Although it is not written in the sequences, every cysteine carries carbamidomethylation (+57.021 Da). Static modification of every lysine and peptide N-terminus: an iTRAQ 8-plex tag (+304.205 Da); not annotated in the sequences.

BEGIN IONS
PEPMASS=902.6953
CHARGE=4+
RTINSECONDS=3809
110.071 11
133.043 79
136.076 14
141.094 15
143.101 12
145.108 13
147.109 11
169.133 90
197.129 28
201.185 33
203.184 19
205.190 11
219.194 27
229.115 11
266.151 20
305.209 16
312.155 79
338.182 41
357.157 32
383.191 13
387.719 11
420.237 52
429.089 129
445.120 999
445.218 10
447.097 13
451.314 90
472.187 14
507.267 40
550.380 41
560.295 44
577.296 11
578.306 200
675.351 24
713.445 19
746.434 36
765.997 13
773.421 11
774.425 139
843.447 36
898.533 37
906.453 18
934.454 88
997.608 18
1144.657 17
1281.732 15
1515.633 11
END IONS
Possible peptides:
1. DSAPVCPVDASGCFTEEVTHFVGQYVK	0.99
Mods: only the fixed ones | Cleavages seen: 12 of 26 | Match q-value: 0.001 | Observed mass: 3606.752 Da | Order taken from the database: P7-T19, F21-V22, G23-Q24
Peak assignments: [(110.071, "imm(H)"), (133.043, "imm(C(cam))"), (136.076, "imm(Y)"), (305.209, "tag ion"), (312.155, "PVD internal"), (338.182, "VTH internal"), (357.157, "PVC internal"), (383.191, "PVDA internal"), (420.237, "b1"), (451.314, "y1"), (472.187, "CPVD internal"), (507.267, "b2"), (550.380, "y2"), (560.295, "b3-H2O"), (578.306, "b3"), (675.351, "b4"), (713.445, "y3"), (746.434, "a5"), (774.425, "b5"), (898.533, "y5"), (906.453, "a6"), (934.454, "b6"), (1144.657, "y7"), (1281.732, "y8")]

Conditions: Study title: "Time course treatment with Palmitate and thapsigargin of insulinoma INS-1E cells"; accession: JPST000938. Species: Rattus rattus. Proteins were digested with trypsin. Spectra were acquired by HCD fragmentation; the instrument was LTQ Orbitrap Velos.